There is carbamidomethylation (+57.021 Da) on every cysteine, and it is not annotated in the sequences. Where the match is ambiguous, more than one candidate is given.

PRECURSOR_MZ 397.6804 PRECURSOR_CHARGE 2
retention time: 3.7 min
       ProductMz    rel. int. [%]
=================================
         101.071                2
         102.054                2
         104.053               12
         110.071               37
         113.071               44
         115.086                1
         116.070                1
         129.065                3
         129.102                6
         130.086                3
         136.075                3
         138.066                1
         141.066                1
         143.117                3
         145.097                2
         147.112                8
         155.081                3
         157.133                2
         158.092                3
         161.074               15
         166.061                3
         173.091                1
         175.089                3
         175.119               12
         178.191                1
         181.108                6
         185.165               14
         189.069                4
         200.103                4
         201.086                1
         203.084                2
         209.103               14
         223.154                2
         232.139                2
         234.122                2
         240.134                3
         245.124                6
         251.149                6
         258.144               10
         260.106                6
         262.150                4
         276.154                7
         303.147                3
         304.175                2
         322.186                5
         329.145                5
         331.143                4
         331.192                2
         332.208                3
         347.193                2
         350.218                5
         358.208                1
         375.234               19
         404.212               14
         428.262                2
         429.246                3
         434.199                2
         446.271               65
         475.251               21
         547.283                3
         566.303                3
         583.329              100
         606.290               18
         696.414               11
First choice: GMMAGAEK (99%)
Mods: none
Calculated mass: 793.3462 Da
Mass error: +0.0 ppm
Matched intensity: 25%
Backbone bonds with an ion: 6 of 7
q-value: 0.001
Peaks accounted for: 147.112 = y1 | 276.154 = y2 | 347.193 = y3 | 404.212 = y4 | 475.251 = y5 | 606.290 = y6 | 189.069 = b2 | 129.102 = y1-18 | 130.086 = y1-17 | 258.144 = y2-18 | 161.074 = a2 | 200.103 = AGA internal | 260.106 = MAG internal | 329.145 = AGAE internal | 331.143 = MAGA internal | 102.054 = imm E | 104.053 = imm M

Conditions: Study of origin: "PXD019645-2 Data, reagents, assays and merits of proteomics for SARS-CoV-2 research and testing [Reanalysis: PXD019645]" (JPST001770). The peptides result from digestion with trypsin. Instrument | Orbitrap Fusion Lumos.